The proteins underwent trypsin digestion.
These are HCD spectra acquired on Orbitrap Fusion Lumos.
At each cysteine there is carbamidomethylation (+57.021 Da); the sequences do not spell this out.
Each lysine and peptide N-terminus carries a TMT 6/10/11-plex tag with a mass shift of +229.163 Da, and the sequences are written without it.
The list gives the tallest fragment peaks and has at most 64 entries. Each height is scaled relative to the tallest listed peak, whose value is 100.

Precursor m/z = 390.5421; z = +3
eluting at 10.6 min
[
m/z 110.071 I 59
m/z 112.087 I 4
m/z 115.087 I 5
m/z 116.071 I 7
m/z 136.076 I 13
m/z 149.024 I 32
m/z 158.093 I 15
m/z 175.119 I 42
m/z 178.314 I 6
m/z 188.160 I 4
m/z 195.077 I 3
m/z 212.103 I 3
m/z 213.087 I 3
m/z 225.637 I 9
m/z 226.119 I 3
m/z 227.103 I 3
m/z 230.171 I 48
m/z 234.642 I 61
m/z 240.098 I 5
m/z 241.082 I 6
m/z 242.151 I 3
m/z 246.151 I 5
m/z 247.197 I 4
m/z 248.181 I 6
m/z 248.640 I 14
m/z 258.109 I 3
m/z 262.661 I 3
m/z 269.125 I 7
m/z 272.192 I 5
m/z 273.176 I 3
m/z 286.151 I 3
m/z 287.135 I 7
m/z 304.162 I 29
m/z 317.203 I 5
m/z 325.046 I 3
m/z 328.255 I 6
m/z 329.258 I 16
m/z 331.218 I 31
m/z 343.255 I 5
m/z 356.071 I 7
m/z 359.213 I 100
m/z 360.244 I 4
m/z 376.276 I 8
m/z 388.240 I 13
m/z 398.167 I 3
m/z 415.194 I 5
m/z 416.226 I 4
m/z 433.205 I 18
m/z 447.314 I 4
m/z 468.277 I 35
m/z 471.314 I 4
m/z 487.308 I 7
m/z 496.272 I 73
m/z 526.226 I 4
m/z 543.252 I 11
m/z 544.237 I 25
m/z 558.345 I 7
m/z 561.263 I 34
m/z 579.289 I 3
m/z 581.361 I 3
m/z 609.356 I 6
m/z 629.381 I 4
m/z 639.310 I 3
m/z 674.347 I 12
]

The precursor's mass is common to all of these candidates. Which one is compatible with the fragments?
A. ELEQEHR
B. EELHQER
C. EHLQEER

Candidate C, EHLQEER.

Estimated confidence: very strong
Marked peaks: 359.213 b1+, 496.272 b2+, 110.071 imm(H), 230.171 intact tag, 175.119 y1+, 468.277 a2+, 561.263 y4+, 331.218 a1+, 304.162 y2+, 544.237 y4-NH3+, 433.205 y3+, 158.093 y1-NH3+, 248.640 b2++, 674.347 y5+, 543.252 y4-H2O+, 287.135 y2-NH3+, 609.356 b3+, 415.194 y3-H2O+, 240.098 int(QE-H2O), 112.087 imm(R-NH3), 286.151 y2-H2O+, 258.109 int(QE), 242.151 int(LQ), 581.361 a3+